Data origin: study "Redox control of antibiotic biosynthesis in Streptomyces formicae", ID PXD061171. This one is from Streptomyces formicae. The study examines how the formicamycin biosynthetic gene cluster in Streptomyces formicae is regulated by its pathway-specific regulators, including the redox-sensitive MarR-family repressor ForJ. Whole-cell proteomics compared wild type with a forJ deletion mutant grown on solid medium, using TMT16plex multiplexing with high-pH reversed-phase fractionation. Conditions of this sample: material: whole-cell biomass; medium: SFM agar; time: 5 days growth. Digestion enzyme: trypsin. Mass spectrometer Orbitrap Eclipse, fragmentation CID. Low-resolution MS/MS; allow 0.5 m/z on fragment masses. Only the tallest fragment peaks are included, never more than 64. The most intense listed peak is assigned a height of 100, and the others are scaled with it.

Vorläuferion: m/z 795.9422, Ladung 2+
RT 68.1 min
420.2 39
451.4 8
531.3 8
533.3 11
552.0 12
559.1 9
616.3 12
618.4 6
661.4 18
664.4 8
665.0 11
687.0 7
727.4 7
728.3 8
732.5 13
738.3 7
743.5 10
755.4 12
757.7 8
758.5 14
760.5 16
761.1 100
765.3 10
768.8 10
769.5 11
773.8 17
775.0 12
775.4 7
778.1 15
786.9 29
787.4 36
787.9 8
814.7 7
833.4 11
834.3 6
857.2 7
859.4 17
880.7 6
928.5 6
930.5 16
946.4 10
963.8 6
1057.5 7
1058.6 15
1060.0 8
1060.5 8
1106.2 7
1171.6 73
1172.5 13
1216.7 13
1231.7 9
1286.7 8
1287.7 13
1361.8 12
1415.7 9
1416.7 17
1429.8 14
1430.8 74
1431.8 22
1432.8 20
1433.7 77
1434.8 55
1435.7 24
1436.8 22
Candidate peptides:
- (tmtpro)-DLQATLNGVAER (secure, 99%)
PTMs: a TMTpro tag on the N-terminus
Monoisotopic mass: 1589.8698 Da
Error: +0.0 ppm
Explained intensity: 32%
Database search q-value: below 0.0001
Species: Streptomyces formicae
Order not shown by the fragments: G8-V9
Fragment assignments: y11 at 1171.6, b1 at 420.2, prec-18^2+ at 787.4, b3 at 661.4, y8 at 859.4, b11 at 1416.7, y9 at 930.5, y10 at 1058.6, y7 at 758.5, b4 at 732.5, y11 M+1 at 1172.5, b10 at 1287.7, b9 at 1216.7, b5 at 833.4, b2 at 533.3, b6 at 946.4, b7 at 1060.5, y5 at 531.3, b5 M+1 at 834.3, b6-18 at 928.5